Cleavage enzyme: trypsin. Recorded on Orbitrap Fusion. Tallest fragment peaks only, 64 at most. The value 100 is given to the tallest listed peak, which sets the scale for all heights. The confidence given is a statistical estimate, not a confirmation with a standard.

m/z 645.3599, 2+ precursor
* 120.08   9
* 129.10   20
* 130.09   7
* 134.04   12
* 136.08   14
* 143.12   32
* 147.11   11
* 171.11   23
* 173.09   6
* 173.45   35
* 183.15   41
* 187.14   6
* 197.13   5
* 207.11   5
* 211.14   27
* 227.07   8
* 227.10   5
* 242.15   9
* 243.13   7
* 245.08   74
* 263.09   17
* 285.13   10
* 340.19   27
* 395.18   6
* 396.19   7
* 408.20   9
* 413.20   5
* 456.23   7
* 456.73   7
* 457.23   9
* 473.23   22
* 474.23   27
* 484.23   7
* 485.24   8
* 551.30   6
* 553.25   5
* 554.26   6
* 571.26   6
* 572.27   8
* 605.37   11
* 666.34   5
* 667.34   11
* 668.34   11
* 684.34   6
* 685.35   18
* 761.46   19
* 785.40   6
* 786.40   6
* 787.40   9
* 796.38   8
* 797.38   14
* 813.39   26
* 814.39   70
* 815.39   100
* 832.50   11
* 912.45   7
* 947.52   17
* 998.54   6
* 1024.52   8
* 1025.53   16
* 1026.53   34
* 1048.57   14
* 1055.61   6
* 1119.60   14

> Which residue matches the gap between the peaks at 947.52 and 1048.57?
The step is 101.05; threonine (T) has residue mass 101.05 and matches it.

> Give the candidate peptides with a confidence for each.
* AVATDAGVLM[+15.9949]VVK, probability 99%

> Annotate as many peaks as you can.
y1 147.11
y5 605.37
y7 761.46
y8 832.50
y9 947.52
y10 1048.57
y11 1119.60
b2 171.11
b3 242.15
b8 685.35
y1-18 129.10
y1-17 130.09
y11-64 1055.61
y11-18^2 551.30
b8-18 667.34
b11-18 1026.53
a2 143.12

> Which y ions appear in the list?
y1, y5, y7, y8, y9, y10 and y11.

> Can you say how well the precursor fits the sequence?
The mass error is -0.6 ppm, as the calculated m/z is 645.3603.

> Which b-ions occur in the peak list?
b2, b3 and b8.